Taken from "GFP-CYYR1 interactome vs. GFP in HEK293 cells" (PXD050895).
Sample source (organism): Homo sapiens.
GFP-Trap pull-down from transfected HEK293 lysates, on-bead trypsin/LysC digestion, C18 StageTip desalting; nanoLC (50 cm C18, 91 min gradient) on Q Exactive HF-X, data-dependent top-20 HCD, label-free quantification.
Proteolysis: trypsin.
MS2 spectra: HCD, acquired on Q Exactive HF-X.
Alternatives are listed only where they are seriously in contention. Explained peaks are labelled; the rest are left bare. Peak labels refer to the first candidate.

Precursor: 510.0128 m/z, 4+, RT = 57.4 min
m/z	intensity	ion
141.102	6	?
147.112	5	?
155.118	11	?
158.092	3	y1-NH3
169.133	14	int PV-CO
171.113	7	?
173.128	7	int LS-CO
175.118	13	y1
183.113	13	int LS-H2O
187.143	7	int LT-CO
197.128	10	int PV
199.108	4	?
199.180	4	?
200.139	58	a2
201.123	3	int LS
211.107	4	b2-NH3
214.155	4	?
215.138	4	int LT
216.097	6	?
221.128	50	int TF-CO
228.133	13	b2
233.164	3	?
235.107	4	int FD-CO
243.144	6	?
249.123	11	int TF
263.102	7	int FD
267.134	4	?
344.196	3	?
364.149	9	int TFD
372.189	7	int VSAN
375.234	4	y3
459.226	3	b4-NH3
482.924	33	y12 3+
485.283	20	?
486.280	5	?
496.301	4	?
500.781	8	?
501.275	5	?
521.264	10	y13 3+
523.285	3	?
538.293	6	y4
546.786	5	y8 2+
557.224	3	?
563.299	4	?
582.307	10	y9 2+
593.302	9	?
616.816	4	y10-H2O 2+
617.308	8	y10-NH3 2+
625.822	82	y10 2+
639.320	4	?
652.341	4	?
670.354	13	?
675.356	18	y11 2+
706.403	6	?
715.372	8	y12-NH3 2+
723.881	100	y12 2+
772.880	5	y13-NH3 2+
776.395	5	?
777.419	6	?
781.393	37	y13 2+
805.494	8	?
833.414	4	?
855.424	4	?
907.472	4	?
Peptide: NLTFDPVSANRHFYLSR
Probability: 99%
Modifications: none
Molecular formula: C92H137N27O26
Calculated mass: 2036.0228 Da
Precursor error: -0.3 ppm
Intensity explained: 76%
Bonds covered: 10 of 16
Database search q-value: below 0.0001
Organism: Homo sapiens
Neutral mass: 2036.022 Da
Order taken from the database: N1-L2, T3-F4, N10-F13, L15-S16